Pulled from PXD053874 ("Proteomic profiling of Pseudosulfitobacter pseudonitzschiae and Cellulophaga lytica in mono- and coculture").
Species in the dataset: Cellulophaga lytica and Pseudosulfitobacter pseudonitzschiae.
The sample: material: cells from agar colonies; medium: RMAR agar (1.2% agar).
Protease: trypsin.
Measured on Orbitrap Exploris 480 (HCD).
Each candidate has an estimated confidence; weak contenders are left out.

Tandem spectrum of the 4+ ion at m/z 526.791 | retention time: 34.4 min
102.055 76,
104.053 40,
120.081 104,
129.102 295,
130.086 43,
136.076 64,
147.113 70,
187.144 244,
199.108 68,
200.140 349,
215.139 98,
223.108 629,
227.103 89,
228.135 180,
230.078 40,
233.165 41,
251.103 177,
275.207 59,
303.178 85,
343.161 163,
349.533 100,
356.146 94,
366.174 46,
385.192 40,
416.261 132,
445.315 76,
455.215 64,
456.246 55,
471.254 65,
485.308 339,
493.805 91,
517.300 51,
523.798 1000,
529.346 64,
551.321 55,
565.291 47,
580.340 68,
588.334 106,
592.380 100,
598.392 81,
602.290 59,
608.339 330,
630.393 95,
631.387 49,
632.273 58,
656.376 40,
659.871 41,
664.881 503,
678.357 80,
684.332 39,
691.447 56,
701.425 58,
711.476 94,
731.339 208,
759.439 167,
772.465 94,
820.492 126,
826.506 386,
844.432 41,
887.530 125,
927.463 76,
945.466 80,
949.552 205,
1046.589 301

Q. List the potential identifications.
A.
  VKQDMEITIPEEVFGIKK	99%

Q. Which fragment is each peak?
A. 523.80 y9++, 1046.59 y9, 129.10 y1-H2O, 731.34 b6, 820.49 y7, 120.08 immonium F, 592.38 y5, 349.53 y9+++, 356.15 int PEE, 945.47 b8, 102.06 immonium E, 445.32 y4, 927.46 b8-H2O, 147.11 y1, 580.34 y10++, 471.25 b4, 455.22 int PEEV, 275.21 y2, 602.29 b5, 691.45 y6, 366.17 b6++, 130.09 y1-NH3, 844.43 b7, 104.05 immonium M

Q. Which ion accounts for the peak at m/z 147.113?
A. m/z 147.113 is labelled y1, which refers to the last residue (K), charge 1+.